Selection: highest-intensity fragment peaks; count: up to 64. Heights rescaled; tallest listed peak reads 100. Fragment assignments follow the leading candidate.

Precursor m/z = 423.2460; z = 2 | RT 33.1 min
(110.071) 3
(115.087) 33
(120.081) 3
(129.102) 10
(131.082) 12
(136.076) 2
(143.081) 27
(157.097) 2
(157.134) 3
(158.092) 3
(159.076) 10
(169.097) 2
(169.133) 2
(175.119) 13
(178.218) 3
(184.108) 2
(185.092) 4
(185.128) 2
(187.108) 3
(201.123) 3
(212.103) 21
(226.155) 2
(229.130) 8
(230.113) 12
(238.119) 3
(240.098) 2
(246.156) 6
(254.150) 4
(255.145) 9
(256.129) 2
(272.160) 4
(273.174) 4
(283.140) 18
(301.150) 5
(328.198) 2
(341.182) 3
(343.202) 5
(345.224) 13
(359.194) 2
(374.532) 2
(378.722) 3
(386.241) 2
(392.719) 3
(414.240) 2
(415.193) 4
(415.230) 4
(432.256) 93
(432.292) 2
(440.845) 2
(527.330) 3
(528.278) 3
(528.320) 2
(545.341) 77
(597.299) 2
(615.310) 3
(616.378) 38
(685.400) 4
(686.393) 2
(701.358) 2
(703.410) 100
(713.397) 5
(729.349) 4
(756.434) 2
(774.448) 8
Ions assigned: 175.12 (y1+ +R), 246.16 (y2+ +A), 345.22 (y3+ +V), 432.26 (y4+ +S), 545.34 (y5+ +I), 273.17 (y5++), 616.38 (y6+ +A), 703.41 (y7+ +S), 774.45 (y8+ +A), 143.08 (b2+ +AA), 230.11 (b3+ +S), 301.15 (b4+ +A), 158.09 (y1-NH3+), 229.13 (y2-NH3+), 328.20 (y3-NH3+), 415.23 (y4-NH3+), 527.33 (y5-H2O+), 685.40 (y7-H2O+), 343.20 (y7-H2O++), 756.43 (y8-H2O+), 378.72 (y8-H2O++), 212.10 (b3-H2O+), 283.14 (b4-H2O+), 115.09 (a2+), 131.08 (int AS-CO), 157.13 (int AI-CO), 159.08 (int AS), 169.10 (int SV-H2O), 185.13 (int AI), 187.11 (int SV), 201.12 (int IS), 254.15 (int SAI-H2O), 272.16 (int SAI), 359.19 (int SAIS)
Leading candidate: AASAISVAR, probability 99%
PTMs: none | Elemental formula: C35H64N12O12 | Calculated mass: 844.4767 Da | Matched intensity: 85%

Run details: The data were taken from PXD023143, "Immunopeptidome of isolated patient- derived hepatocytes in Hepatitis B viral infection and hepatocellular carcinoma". The sample was obtained from Homo sapiens. Sample details: extract: HLA-I bound peptides (immunoprecipitation). Proteolytic digestion was not part of the sample preparation. Note that the data were acquired on Orbitrap Fusion Lumos with HCD fragmentation.